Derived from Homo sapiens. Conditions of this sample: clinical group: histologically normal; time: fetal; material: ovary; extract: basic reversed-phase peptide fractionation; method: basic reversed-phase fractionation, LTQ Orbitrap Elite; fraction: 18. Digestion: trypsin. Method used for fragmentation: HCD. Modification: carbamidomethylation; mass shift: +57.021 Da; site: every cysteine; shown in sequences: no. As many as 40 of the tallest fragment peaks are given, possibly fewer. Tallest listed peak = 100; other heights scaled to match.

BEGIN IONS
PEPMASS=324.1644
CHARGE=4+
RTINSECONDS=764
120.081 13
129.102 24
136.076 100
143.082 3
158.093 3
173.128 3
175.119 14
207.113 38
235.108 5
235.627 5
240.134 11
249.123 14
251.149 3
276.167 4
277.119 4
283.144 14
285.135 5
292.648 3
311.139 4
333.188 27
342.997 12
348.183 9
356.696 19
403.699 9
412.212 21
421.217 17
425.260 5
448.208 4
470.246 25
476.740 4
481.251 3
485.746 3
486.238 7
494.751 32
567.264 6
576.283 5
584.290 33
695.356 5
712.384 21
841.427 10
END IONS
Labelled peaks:
- F immonium, 120.081
- Y immonium, 136.076
- b2, 143.082
- y1-NH3, 158.093
- y1, 175.119
- int. AY-CO, 207.113
- int. AY, 235.108
- y4 2+, 235.627
- int. FE-CO, 249.123
- y2, 276.167
- int. FE, 277.119
- int. YF-CO, 283.144
- y5 2+, 292.648
- int. YF, 311.139
- y3, 333.188
- y6-NH3 2+, 348.183
- y6 2+, 356.696
- b7-H2O 2+, 403.699
- y7-H2O 2+, 412.212
- y7 2+, 421.217
- y4, 470.246
- y8-H2O 2+, 485.746
- y8-NH3 2+, 486.238
- y8 2+, 494.751
- y5-NH3, 567.264
- y9 2+, 576.283
- y5, 584.290
- y6-NH3, 695.356
- y6, 712.384
- y7, 841.427
Ranking:
  AAYFEKNHGTR	almost certain, 99%
Modifications: none; Elemental formula: C57H84N18O17; Share of listed intensity explained: 87%; Species: Homo sapiens; Measured neutral mass: 1292.628 Da